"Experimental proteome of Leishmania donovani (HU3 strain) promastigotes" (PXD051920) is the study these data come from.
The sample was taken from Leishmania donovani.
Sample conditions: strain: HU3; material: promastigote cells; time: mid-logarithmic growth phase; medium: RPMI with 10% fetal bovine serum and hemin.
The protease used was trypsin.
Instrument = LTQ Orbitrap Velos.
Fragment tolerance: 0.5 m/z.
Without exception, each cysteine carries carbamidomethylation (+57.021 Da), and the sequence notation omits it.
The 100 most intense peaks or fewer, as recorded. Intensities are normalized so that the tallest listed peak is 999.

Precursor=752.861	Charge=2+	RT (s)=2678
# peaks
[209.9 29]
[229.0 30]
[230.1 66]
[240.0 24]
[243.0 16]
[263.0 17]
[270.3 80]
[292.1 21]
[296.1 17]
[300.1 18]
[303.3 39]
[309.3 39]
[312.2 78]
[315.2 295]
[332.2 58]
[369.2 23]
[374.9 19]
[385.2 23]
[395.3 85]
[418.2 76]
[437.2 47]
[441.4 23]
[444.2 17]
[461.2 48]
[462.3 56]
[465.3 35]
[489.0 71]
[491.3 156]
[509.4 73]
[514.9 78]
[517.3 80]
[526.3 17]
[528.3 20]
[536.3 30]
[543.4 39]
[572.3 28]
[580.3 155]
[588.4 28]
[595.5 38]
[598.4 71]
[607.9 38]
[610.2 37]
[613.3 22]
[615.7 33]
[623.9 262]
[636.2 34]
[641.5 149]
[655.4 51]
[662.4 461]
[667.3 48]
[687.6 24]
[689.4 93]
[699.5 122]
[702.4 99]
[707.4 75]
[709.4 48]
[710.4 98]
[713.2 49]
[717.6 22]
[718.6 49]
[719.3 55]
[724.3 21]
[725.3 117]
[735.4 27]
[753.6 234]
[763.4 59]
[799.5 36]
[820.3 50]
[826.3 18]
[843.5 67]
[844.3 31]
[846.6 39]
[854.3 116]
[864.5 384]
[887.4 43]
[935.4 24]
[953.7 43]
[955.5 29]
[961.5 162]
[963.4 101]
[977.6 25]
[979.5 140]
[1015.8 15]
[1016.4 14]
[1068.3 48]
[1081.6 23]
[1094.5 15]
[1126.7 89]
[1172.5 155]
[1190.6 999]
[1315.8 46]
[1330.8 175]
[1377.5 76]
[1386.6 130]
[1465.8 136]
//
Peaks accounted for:
| m/z | ion |
|---|---|
| 1190.6 | y10 |
| 662.4 | y5 |
| 864.5 | y7 |
| 315.2 | b3 |
| 1330.8 | b12 |
| 961.5 | y8-H2O |
| 1172.5 | y10-H2O |
| 641.5 | b6 |
| 979.5 | y8 |
| 725.3 | b7-NH3 |
| 395.3 | b4-NH3 |
| 509.4 | b5-NH3 |
| 843.5 | b8 |
| 763.4 | y6 |
| 437.2 | y3 |
| 613.3 | a6 |
| 526.3 | b5 |
What it could be:
#1 KADPNDTTPQFDR (confident)
Formula: C63H97N19O24; Matched intensity: 44%; Stretches of unproven order: K1-D3, P4-N5, P9-Q10, F11-D12